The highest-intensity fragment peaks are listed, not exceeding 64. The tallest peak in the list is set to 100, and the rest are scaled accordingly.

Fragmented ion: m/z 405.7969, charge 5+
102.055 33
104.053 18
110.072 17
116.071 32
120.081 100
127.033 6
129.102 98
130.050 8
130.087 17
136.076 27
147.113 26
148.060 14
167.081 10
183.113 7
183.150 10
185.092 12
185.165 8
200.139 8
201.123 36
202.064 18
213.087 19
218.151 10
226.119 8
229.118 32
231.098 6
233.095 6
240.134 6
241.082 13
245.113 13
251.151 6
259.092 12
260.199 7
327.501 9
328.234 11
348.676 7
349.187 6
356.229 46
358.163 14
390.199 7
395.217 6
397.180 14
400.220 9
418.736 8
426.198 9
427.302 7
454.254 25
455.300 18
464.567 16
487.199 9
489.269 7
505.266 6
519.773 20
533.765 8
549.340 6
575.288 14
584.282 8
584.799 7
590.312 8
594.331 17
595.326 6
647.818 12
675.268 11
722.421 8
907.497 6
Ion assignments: 147.113 -> y1; 218.151 -> y2; 349.187 -> y3; 426.198 -> y7²⁺; 533.765 -> y9²⁺; 590.312 -> y10²⁺; 647.818 -> y11²⁺; 464.567 -> y12³⁺; 229.118 -> b2; 358.163 -> b3; 487.199 -> b4; 129.102 -> y1-H2O; 130.087 -> y1-NH3; 200.139 -> y2-H2O; 201.123 -> a2; 102.055 -> imm(E); 104.053 -> imm(M); 110.072 -> imm(H); 120.081 -> imm(F)
Top candidate: VEEEFPDLSKHNNHMAK
ID confidence: confident
Modified residues: none
Molecular formula: C87H133N25O29S
Monoisotopic mass: 2023.9422 Da
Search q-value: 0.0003
Residues the ladder does not order: V1-E2, S9-K10, H11-H14

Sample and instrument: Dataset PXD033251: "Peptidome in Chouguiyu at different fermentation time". The origin of the sample is Siniperca chuatsi. Sample conditions: material: fermented fish (Chouguiyu); treatment: spontaneous fermentation; time: 8 days fermentation; extract: peptide extract (0.01 M HCl, ethanol deproteinised). Protease: none. Acquisition details: instrument Q Exactive HF, fragmentation HCD.